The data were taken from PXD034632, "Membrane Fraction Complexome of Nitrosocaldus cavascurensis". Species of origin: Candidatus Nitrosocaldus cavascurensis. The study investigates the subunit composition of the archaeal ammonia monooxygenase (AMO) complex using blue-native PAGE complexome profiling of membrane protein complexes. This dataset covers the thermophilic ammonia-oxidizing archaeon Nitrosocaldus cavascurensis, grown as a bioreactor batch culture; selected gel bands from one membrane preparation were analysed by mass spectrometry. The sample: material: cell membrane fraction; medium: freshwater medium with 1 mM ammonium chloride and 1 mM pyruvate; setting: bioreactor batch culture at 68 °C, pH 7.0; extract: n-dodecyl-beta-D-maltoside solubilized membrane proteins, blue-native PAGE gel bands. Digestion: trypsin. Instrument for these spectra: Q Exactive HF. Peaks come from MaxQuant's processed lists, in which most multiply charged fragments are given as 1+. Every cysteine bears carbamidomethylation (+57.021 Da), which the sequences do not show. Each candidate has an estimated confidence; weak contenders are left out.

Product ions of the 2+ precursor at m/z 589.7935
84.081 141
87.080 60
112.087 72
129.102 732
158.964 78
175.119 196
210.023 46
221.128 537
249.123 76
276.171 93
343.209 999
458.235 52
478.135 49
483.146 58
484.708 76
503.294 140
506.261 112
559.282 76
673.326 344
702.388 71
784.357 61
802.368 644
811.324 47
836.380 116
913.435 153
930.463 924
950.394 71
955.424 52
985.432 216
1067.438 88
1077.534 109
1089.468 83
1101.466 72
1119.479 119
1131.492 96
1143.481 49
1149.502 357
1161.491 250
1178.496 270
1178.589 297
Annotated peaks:
175.119 → y1
343.209 → y3
458.235 → y4
559.282 → y5
673.326 → y6
802.368 → y7
930.463 → y8
1077.534 → y9
249.123 → b2
506.261 → b4
836.380 → b7
784.357 → y7-H2O
913.435 → y8-NH3
221.128 → a2
1178.589 → parent
276.171 → int. FK
84.081 → Imm-K-NH3
112.087 → Imm-R-NH3
Call: TFKENTDPAR
Estimated probability: 99%
Monoisotopic mass: 1177.5728 Da
Error: -0.3 ppm
Cleavages seen: 8 of 9
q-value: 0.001
From protein: Putative Surface associated S-layer protein (NCAV_0187, A0A2K5AP30)
Species: Candidatus Nitrosocaldus
Observed mass: 1177.572 Da
Cleavage: one end was not made by the enzyme
Residues the ladder does not order: P8-A9